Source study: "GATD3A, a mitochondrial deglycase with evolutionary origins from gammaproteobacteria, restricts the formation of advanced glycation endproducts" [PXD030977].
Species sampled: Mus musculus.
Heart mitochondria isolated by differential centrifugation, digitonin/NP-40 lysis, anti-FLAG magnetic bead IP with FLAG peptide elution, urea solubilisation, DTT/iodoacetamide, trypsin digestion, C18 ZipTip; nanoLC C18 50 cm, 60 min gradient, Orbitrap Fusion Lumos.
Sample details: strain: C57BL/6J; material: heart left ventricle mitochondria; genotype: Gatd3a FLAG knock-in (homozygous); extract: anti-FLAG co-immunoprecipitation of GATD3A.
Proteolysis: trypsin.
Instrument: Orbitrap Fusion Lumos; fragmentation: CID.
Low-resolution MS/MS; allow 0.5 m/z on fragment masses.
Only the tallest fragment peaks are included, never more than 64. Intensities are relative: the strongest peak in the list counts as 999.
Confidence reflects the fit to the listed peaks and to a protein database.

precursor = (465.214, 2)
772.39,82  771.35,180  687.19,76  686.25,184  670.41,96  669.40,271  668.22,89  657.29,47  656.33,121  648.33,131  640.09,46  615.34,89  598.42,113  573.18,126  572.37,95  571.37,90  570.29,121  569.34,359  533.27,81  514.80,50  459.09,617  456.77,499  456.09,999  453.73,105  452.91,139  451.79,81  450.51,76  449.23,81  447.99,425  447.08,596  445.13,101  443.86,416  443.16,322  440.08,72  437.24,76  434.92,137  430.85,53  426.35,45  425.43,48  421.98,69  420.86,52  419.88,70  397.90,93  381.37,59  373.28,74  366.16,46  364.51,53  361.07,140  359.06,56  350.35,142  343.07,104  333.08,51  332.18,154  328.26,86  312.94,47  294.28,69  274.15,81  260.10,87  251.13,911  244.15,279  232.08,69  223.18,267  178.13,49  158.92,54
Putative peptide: (+43.01)-DDSPDLPK (0.75)
Precursor neutral mass: 928.413 Da
Peak annotations: {"158.92": "b1", "244.15": "y2", "274.15": "b2", "343.07": "b3-18", "361.07": "b3", "440.08": "b4-18", "456.09": "prec-18^2", "569.34": "y5", "570.29": "y5 iso1", "573.18": "b5", "656.33": "y6", "657.29": "y6 iso1", "668.22": "b6-18", "686.25": "b6", "687.19": "b6 iso1", "771.35": "y7", "772.39": "y7 iso1"}